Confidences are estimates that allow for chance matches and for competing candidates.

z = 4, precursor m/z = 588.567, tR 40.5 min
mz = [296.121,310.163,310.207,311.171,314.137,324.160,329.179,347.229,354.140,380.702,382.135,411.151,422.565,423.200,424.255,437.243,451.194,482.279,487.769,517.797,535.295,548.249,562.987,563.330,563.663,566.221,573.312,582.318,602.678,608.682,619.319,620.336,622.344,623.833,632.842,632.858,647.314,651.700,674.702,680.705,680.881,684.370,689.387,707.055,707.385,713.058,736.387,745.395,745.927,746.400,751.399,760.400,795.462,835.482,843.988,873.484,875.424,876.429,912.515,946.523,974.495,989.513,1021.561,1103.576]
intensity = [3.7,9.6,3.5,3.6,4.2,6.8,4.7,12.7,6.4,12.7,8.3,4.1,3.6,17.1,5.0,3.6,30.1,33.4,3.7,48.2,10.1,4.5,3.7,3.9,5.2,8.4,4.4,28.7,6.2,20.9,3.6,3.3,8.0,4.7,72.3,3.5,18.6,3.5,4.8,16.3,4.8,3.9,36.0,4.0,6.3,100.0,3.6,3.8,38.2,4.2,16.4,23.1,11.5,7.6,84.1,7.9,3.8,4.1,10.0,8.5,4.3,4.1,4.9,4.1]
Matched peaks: 482.28 (y8²⁺) | 517.80 (y9²⁺ +A) | 582.32 (y10²⁺ +E) | 632.84 (y11²⁺ +T) | 689.39 (y12²⁺ +L) | 745.93 (y13²⁺ +L) | 795.46 (y14²⁺ +V) | 843.99 (y15²⁺ +P) | 912.52 (y16²⁺ +H) | 608.68 (y16³⁺) | 651.70 (y17³⁺ +E) | 680.71 (y18³⁺ +S) | 713.06 (y19³⁺ +P) | 751.40 (y20³⁺ +D) | 974.50 (b9) | 622.34 (y5-NH3) | 736.39 (y6-NH3) | 946.52 (y8-NH3) | 573.31 (y10-H2O²⁺) | 623.83 (y11-H2O²⁺) | 835.48 (y15-NH3²⁺) | 314.14 (PSE internal) | 354.14 (SEH internal) | 451.19 (PSEH internal) | 548.25 (PSEHP internal) | 647.31 (PSEHPV internal)
Suggested sequence: VDPSEHPVLLTEAPLNPRPNR
Reliability: 99%
Modifications: none
Monoisotopic mass: 2350.2393 Da
Intensity explained: 73%
Cleavages seen: 13 of 20
Protein's organism: Candidatus Lokiarchaeum

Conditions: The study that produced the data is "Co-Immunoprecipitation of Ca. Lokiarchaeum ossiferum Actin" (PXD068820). The sample comes from Candidatus Lokiarchaeum ossiferum. Mild formaldehyde crosslinking, detergent lysis, anti-Lokiactin or IgG magnetic-bead IP; on-bead LysC/trypsin digestion, C18 StageTips; nanoLC (Aurora C18, 60 min gradient) on timsTOF HT in DDA-PASEF mode; FragPipe label-free quantification. Sample conditions: material: formaldehyde-crosslinked cell lysate; treatment: anti-Lokiactin antibody pull-down; extract: immunoprecipitation, on-bead digest. Proteins were cut into peptides with trypsin. Mass spectrometer used: timsTOF HT.